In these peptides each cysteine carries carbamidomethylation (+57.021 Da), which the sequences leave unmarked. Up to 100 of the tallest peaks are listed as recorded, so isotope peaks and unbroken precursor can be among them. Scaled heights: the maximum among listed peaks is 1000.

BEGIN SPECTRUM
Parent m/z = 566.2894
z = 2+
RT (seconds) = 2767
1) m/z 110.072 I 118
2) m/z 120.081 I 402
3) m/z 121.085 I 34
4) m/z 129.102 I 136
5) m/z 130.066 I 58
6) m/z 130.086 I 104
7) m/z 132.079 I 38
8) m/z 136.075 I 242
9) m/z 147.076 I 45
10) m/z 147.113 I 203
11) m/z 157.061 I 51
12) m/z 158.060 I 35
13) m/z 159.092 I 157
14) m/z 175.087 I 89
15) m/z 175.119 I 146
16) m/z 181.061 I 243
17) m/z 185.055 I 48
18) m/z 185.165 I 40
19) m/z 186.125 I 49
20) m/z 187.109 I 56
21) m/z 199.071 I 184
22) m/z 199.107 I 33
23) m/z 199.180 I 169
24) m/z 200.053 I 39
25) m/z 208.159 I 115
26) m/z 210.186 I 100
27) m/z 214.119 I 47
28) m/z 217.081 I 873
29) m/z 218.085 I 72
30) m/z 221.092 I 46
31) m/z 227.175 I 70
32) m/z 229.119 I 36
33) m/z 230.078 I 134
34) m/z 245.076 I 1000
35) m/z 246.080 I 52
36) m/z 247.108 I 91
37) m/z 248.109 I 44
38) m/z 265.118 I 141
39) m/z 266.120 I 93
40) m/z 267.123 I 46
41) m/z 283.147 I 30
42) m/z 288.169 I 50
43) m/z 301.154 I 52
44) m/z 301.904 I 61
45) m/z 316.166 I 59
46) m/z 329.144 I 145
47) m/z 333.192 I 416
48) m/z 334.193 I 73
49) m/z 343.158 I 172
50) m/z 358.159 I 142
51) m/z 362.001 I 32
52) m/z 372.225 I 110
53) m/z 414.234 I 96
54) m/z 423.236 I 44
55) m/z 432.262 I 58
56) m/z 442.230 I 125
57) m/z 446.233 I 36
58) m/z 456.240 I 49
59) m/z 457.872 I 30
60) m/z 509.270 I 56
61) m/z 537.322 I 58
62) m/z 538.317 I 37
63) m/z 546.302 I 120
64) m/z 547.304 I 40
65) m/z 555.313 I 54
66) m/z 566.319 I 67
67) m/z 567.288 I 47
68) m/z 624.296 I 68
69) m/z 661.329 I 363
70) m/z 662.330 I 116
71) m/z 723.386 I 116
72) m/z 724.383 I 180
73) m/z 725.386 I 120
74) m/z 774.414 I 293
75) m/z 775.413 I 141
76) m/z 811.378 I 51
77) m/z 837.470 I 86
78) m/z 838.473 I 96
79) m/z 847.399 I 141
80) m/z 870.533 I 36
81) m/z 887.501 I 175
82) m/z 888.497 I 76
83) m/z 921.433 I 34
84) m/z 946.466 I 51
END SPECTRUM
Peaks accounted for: 147.113 = y1, 333.192 = y2, 432.262 = y3, 546.302 = y4, 661.329 = y5, 774.414 = y6, 887.501 = y7, 245.076 = b2, 358.159 = b3, 129.102 = y1-H2O, 130.086 = y1-NH3, 316.166 = y2-NH3, 217.081 = a2, 186.125 = int NV-CO, 199.180 = int LI-CO, 214.119 = int NV, 227.175 = int LI, 229.119 = int ID, 230.078 = int DN, 329.144 = int DNV, 343.158 = int IDN, 442.230 = int IDNV, 159.092 = imm W, 218.085 = a2 isotope, 246.080 = b2 isotope, 334.193 = y2 isotope, 547.304 = y4 isotope, 662.330 = y5 isotope, 775.413 = y6 isotope, 888.497 = y7 isotope
Putative peptide: DELIDNVWK - 0.99
Calculated monoisotopic mass: 1130.5608 Da; Error: +3.1 ppm; Intensity explained: 56%; Bond coverage: 7 of 8; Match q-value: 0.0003; Precursor neutral mass: 1130.564 Da

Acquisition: Digested with trypsin. MS2 spectra: HCD, acquired on Q Exactive.